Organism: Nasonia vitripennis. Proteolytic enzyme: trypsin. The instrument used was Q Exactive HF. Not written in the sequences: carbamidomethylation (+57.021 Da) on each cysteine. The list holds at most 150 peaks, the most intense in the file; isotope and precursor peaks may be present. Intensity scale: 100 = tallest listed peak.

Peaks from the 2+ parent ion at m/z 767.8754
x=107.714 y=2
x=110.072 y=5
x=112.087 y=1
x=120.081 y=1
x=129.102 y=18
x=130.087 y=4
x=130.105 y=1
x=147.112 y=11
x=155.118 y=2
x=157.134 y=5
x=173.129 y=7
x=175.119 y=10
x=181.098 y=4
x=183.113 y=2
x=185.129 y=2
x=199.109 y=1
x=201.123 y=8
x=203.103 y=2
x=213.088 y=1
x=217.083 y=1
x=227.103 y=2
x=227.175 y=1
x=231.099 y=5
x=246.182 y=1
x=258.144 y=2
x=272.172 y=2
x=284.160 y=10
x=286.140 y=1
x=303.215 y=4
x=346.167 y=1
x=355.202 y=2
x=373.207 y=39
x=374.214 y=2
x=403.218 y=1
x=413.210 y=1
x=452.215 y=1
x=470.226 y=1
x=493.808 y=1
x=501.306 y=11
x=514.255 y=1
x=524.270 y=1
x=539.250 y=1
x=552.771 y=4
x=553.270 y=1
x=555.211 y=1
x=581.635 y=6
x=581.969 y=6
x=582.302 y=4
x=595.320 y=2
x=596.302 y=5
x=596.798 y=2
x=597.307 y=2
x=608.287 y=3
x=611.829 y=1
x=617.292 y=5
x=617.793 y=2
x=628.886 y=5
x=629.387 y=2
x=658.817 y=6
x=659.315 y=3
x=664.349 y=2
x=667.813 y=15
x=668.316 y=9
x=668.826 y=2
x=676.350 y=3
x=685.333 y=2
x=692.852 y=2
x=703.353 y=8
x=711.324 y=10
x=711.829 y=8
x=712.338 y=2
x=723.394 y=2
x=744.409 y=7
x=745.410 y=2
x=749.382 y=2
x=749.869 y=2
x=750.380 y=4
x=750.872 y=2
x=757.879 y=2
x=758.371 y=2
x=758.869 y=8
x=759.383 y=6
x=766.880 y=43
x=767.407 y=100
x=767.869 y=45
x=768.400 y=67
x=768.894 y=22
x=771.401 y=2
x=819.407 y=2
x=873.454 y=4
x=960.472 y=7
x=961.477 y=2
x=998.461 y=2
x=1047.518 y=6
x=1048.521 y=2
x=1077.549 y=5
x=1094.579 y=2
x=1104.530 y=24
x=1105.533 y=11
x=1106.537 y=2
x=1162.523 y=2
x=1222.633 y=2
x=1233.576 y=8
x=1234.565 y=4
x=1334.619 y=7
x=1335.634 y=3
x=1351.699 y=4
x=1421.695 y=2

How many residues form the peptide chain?
It has 14 residues.

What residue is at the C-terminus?
Lysine, K.

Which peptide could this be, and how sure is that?
LSTEGSSEGWKPEK (99%)

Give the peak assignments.
147.112 (y1 +K), 373.207 (y3 +PE), 501.306 (y4 +K), 744.409 (y6 +GW), 873.454 (y7 +E), 960.472 (y8 +S), 1047.518 (y9 +S), 1104.530 (y10 +G), 552.771 (y10^2), 1233.576 (y11 +E), 617.292 (y11^2), 1334.619 (y12 +T), 667.813 (y12^2), 711.324 (y13^2 +S), 201.123 (b2 +LS), 1162.523 (b11), 129.102 (y1-H2O), 130.087 (y1-NH3), 258.144 (y2-H2O), 355.202 (y3-H2O), 608.287 (y11-H2O^2), 658.817 (y12-H2O^2), 183.113 (b2-H2O), 284.160 (b3-H2O), 413.210 (b4-H2O), 470.226 (b5-H2O), 173.129 (a2), 758.869 (prec-H2O^2), 767.869 (prec^2), 199.109 (PE-CO internal), 203.103 (TE-CO internal), 213.088 (TE-H2O internal), 217.083 (SE internal), 227.103 (PE internal), 231.099 (TE internal), 130.105 (y1-H2O 13C), 374.214 (y3 13C), 553.270 (y10^2 13C), 617.793 (y11^2 13C), 659.315 (y12-H2O^2 13C), 668.316 (y12^2 13C), 711.829 (y13^2 13C), 745.410 (y6 13C), 961.477 (y8 13C), 1048.521 (y9 13C), 1105.533 (y10 13C), 1106.537 (y10 13C2), 1335.634 (y12 13C)